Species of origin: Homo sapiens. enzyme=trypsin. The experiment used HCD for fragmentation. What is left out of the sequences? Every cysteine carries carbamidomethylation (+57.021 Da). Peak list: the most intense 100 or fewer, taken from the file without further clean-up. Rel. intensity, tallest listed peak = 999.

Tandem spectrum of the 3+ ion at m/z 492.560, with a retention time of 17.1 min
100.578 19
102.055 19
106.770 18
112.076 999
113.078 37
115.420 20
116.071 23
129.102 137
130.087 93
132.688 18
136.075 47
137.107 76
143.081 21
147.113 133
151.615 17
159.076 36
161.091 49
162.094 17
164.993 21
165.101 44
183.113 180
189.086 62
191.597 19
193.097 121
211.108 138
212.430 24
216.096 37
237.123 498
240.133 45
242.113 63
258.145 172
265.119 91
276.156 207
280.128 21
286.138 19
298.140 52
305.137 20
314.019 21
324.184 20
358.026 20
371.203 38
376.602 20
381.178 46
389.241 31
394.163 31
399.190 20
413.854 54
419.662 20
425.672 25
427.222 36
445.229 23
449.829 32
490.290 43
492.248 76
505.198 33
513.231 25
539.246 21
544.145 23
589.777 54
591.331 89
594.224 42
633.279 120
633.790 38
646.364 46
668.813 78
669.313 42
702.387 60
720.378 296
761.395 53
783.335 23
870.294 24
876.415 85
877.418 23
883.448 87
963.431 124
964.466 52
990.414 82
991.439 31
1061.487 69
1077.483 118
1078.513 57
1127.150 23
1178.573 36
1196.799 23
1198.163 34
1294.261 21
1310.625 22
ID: [Acetyl]-PASTNSDDVRDEK - 99%
Formula: C58H94N18O27
Backbone bonds with an ion: 10 of 12
From protein: Glucose-6-phosphate 1-dehydrogenase (G6PD, P11413)
Organism: Homo sapiens
Measured neutral mass: 1474.658 Da
What each peak is:
- 102.055: immonium E
- 112.076: a1
- 113.078: a1 iso1
- 129.102: y1-H2O
- 130.087: y1-NH3
- 147.113: y1
- 159.076: int AS
- 161.091: int ST-CO
- 183.113: a2
- 189.086: int ST
- 193.097: b2-H2O
- 211.108: b2
- 258.145: y2-H2O
- 276.156: y2
- 280.128: b3-H2O
- 298.140: b3
- 371.203: int DVR
- 381.178: b4-H2O
- 399.190: b4
- 513.231: b5
- 539.246: y9++
- 589.777: y10++
- 633.279: y11++
- 646.364: y5
- 668.813: y12++
- 669.313: y12++ iso1
- 761.395: y6
- 876.415: y7
- 877.418: y7 iso1
- 963.431: y8
- 1077.483: y9